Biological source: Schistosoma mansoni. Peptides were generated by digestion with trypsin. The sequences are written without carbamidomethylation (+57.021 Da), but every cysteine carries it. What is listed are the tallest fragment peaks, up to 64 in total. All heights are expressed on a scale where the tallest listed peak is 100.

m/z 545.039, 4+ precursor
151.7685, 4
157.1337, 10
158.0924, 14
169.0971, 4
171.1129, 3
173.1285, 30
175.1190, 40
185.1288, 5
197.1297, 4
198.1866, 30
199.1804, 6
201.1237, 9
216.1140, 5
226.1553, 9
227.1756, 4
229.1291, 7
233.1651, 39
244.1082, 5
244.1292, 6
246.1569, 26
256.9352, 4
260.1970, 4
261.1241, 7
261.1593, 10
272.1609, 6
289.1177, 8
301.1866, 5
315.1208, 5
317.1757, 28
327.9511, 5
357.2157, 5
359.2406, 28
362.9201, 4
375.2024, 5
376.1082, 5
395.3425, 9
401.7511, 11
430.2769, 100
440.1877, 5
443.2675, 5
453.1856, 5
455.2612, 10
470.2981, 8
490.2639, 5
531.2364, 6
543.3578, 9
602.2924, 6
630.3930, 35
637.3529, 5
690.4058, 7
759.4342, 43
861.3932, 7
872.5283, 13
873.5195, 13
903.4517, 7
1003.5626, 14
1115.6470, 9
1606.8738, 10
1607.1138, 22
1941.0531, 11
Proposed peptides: {"VTDNHGHVKWMLESLAIAR": "99%"}
Modified residues: none | Elemental formula: C96H153N29O27S | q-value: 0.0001 | Source protein: Glutathione transferase (A0A5K4F481) | Position in protein: 58-76 | Species: Schistosoma mansoni | Order not shown by the fragments: V1-T2, D3-W10
Peak identities: 175.1190 is y(1), 246.1569 is y(2), 359.2406 is y(3), 430.2769 is y(4), 543.3578 is y(5), 630.3930 is y(6), 759.4342 is y(7), 872.5283 is y(8), 1003.5626 is y(9), 201.1237 is b(2), 158.0924 is y(1)-17, 229.1291 is y(2)-17, 173.1285 is a(2), 157.1337 is int(LA-28), 185.1288 is int(LA), 272.1609 is int(SLA)